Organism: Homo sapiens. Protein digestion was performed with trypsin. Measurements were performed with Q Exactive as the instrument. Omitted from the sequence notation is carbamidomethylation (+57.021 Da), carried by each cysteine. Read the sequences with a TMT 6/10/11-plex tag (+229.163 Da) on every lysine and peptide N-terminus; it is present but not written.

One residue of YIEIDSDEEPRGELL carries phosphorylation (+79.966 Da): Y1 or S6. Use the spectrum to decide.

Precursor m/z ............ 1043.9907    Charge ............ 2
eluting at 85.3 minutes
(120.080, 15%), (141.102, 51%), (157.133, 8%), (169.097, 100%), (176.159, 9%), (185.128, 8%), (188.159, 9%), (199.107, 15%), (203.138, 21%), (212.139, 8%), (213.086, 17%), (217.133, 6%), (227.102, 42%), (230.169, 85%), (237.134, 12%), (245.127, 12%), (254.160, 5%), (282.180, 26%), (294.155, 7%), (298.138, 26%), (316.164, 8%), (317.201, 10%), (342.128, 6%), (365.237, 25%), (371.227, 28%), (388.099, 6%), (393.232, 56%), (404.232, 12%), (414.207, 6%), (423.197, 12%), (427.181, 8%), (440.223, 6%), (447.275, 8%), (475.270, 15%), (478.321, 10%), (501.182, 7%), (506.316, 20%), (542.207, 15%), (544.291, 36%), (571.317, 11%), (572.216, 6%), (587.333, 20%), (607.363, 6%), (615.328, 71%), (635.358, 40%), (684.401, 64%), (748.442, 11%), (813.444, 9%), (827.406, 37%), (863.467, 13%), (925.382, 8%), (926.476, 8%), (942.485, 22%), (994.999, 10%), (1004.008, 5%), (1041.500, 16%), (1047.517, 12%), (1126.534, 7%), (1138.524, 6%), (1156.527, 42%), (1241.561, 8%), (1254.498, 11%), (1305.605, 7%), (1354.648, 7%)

The site turns out to be S6: YIEIDS[Phospho]DEEPRGELL. Checked against b1 at 393.232, b2 at 506.316 and b3 at 635.358: S6 fits, no fit for Y1.

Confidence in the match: almost certain, 98%
Matched peaks:
ion	m/z
y6	684.401
y7	813.444
y8	942.485
b1	393.232
b2	506.316
b3	635.358
b4	748.442
b5	863.467
y10-H3PO4	1126.534
y11-H3PO4	1241.561
y12-H3PO4	1354.648
b7-H3PO4	1047.517
b9-H3PO4	1305.605
a1	365.237
a2	478.321
a3	607.363
p-H3PO4^2	994.999
internal-EPRG	440.223
cleaved tag	230.169